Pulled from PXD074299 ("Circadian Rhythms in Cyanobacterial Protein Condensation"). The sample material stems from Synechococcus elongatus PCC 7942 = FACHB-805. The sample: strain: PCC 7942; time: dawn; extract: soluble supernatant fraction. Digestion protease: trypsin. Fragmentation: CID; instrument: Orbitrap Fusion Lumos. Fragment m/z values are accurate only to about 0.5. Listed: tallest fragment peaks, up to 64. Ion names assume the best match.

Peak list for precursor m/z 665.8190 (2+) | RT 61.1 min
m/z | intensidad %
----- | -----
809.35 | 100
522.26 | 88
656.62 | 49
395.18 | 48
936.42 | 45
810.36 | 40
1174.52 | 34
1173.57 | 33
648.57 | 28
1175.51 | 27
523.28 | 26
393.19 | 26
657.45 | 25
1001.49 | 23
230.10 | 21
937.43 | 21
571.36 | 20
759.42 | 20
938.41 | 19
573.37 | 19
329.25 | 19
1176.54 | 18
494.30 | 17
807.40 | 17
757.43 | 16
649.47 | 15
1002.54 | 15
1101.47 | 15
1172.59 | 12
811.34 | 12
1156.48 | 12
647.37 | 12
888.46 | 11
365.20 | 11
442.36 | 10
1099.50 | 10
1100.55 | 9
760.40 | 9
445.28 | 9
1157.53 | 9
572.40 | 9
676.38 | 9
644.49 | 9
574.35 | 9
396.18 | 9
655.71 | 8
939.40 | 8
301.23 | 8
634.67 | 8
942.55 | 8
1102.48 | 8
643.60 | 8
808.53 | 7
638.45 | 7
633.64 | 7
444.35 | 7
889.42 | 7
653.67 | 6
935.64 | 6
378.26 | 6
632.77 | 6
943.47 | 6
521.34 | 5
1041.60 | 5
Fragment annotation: 395.18 = y3 +YGR, 809.35 = y7, 938.41 = y8 +E, 393.19 = b1 +(tmt)-Y, 522.26 = b2 +E, 676.38 = b4 +PG, 807.40 = b5 +M, 936.42 = b6 +E, 1099.50 = b7 +Y, 1156.48 = b8 +G, 378.26 = y3-17, 365.20 = a1, 494.30 = a2, 656.62 = parent-18^2, 396.18 = y3 isotope, 523.28 = b2 isotope, 808.53 = b5 isotope, 810.36 = y7 isotope, 937.43 = b6 isotope, 939.40 = y8 isotope, 1157.53 = b8 isotope
Possible identities:
1. (tmt)-YEPGMEYGR [0.99]
Modified residues: a TMT 6/10/11-plex tag on the N-terminus; Molecular formula: C56[13C]4H88N13[15N]O18S; Error: +0.6 ppm; Matched intensity: 50%; Organism: Synechococcus elongatus; Precursor neutral mass: 1329.623 Da; Order not fixed by the main ion series: P3-G4